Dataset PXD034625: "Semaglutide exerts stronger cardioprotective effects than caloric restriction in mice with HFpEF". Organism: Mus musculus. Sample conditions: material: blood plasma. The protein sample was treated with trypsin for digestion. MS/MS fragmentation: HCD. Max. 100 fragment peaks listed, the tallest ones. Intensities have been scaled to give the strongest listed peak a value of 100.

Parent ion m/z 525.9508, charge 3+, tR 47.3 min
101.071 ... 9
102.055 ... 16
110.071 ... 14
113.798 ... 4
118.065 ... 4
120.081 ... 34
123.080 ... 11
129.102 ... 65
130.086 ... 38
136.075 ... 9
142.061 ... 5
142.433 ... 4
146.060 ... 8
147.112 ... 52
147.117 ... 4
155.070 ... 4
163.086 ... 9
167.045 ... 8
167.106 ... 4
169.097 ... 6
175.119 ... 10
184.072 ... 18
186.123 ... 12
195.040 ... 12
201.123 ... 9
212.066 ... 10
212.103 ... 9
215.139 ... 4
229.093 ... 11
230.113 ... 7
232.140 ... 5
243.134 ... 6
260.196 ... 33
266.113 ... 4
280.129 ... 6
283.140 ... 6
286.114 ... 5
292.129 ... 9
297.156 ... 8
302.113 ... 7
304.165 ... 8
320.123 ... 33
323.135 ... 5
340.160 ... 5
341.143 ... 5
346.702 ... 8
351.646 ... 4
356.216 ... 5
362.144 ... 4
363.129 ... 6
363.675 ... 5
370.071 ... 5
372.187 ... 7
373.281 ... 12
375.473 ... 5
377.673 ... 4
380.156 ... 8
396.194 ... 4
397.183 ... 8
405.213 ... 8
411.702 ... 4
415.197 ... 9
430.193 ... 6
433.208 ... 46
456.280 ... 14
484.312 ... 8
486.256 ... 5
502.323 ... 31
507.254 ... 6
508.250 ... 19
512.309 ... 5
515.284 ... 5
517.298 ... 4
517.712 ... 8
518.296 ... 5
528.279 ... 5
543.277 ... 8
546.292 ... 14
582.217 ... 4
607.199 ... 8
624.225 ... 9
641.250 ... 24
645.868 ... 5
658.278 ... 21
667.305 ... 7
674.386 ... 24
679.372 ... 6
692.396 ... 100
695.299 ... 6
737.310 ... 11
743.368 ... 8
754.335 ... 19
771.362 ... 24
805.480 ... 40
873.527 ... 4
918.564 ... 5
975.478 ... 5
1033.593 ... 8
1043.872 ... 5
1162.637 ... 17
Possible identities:
1. NNGKEDLIW[Trp->Kynurenin]EILK (prob. 0.90)
Precursor error: +0.1 ppm; Share of listed intensity explained: 63%; Backbone bonds with an ion: 11 of 12; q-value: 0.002; Organism: Mus musculus; Residues whose order the peaks leave open: none
Fragment ions:
y5: 692.396
y1-H2O: 129.102
y1: 147.112
int(IW[Trp->Kynurenin]E): 433.208
y6: 805.480
y1-NH3: 130.086
int(W[Trp->Kynurenin]E): 320.123
y2: 260.196
y4: 502.323
b7: 771.362
y11 2+: 674.386
b6-NH3: 641.250
b6: 658.278
b7-NH3: 754.335
y9: 1162.637
imm(E): 102.055
int(LIW[Trp->Kynurenin]E): 546.292
y3: 373.281
int(GK): 186.123
b2: 229.093
b2-NH3: 212.066
int(IW[Trp->Kynurenin]E-H2O): 415.197
int(W[Trp->Kynurenin]E-CO): 292.129
int(IW[Trp->Kynurenin]): 304.165
y4-H2O: 484.312
y5 2+: 346.702
y8: 1033.593
a7: 743.368
b4-NH3: 397.183
int(W[Trp->Kynurenin]E-H2O): 302.113
int(GKED): 430.193
int(EI): 243.134
int(EIL): 356.216
y10 2+: 645.868
b3: 286.114
int(KEDL): 486.256
y7: 918.564
b4-H2O: 396.194
y8 2+: 517.298
b7-NH3 2+: 377.673
int(EI-CO): 215.139